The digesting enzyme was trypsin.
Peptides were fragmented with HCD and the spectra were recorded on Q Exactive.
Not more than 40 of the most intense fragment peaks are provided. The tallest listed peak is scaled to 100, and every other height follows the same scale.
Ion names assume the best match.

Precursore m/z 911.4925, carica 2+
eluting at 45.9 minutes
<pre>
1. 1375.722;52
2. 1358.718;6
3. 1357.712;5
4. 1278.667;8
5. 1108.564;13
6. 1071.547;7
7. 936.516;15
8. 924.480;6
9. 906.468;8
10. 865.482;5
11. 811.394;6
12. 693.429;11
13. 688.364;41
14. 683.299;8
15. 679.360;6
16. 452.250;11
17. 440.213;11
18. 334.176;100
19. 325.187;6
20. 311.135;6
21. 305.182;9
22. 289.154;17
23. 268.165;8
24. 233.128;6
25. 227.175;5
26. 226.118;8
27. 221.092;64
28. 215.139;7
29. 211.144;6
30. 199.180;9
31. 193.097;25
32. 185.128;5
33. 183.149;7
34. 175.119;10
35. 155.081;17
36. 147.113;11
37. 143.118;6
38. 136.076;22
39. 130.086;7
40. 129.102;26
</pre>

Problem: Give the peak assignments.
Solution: 147.11 = y1 | 305.18 = y3 | 452.25 = y4 | 693.43 = y6 | 865.48 = y8 | 936.52 = y9 | 1108.56 = y11 | 1278.67 = y13 | 1375.72 = y14 | 688.36 = y14(2+) | 221.09 = b2 | 334.18 = b3 | 129.10 = y1-18 | 130.09 = y1-17 | 1357.71 = y14-18 | 679.36 = y14-18(2+) | 193.10 = a2 | 155.08 = PG internal | 183.15 = IP-28 internal | 199.18 = II-28 internal | 211.14 = IP internal | 227.18 = II internal | 268.17 = IPG internal | 325.19 = PGLG internal | 440.21 = PGLGD internal | 136.08 = immonium Y | 1358.72 = y14-18+i

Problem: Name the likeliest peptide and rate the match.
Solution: GYIIPGLGDAGDKIFGTK
Confidence: 99%